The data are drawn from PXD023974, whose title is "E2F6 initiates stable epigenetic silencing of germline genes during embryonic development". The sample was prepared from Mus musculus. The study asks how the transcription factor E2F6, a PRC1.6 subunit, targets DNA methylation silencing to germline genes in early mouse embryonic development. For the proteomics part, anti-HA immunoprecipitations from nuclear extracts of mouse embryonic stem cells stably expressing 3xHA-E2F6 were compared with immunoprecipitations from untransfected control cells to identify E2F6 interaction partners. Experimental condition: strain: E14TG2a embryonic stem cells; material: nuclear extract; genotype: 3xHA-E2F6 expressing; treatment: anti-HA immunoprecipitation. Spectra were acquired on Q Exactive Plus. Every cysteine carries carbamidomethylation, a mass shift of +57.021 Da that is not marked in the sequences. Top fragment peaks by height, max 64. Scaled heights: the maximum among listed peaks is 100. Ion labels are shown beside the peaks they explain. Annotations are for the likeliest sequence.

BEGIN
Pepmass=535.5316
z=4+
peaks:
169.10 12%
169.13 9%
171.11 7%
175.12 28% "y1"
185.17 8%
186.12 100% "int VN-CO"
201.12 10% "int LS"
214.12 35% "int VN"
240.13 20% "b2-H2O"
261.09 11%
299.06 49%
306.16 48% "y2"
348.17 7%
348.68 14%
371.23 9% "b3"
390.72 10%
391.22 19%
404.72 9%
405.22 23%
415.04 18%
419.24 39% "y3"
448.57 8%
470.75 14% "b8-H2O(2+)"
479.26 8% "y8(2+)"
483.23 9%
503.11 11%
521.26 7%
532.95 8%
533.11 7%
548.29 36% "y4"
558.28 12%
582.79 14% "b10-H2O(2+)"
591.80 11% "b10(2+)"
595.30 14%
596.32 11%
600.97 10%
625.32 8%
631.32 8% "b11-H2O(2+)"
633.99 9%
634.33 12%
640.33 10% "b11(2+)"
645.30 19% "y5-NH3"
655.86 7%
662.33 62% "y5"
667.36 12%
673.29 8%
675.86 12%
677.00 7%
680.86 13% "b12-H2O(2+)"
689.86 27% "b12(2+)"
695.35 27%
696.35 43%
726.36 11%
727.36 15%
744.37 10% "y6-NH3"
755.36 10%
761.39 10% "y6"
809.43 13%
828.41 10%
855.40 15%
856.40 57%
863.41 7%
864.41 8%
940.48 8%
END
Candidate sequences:
1. EKLNLSCIHSPVVNELMR, probability 0.99
PTMs: only the fixed ones; Chemical formula: C91H155N27O28S2; Calculated monoisotopic mass: 2138.0976 Da; Precursor error: -0.2 ppm; Share of listed intensity explained: 47%; Cleavages seen: 9 of 17; Protein: Nucleolar protein 58 (Nop58, Q6DFW4); Taxon: Mus musculus; Neutral mass: 2138.097 Da; Order not shown by the fragments: E1-L3, N4-S10